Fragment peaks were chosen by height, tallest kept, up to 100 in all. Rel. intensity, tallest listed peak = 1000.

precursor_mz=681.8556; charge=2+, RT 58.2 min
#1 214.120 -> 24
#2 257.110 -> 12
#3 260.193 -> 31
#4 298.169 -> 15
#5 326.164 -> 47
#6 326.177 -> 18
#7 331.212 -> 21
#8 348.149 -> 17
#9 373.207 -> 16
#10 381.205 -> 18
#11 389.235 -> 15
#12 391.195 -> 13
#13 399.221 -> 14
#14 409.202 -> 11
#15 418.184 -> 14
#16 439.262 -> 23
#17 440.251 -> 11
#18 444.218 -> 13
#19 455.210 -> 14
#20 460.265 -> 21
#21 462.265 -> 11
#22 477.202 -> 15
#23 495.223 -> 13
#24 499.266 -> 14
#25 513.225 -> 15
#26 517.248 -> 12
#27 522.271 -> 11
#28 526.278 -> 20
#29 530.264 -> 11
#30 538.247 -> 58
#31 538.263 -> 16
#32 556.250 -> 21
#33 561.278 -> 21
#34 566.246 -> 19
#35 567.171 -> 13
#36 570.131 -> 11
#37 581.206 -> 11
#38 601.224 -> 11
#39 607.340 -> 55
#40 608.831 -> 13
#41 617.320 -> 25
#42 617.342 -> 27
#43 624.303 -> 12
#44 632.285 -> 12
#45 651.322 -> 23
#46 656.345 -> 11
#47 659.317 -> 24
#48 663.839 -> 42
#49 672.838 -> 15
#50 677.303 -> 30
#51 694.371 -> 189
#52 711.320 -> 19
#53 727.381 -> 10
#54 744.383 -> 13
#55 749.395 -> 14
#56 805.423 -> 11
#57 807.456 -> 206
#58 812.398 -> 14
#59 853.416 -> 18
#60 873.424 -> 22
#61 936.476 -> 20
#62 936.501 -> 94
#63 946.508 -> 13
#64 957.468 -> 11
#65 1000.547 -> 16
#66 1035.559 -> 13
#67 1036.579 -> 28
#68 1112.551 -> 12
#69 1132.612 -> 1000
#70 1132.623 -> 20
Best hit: ETPVEISFAEIK
Posterior probability: 0.99
Could also be: none found
Elemental formula: C62H99N13O21
Error: -8.2 ppm
Intensity explained: 30%
Measured neutral mass: 1361.697 Da
Peaks accounted for: 260.193: y(2), 389.235: y(3), 409.202: b(4)-H2O, 460.265: y(4), 538.247: b(5)-H2O, 556.250: b(5), 607.340: y(5), 608.831: y(11)-NH3^2, 617.342: y(11)^2, 651.322: b(6)-H2O, 672.838: precursor-H2O^2, 694.371: y(6), 807.456: y(7), 936.501: y(8), 1035.559: y(9), 1132.623: y(10)

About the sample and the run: Digestion of the proteins employed trypsin.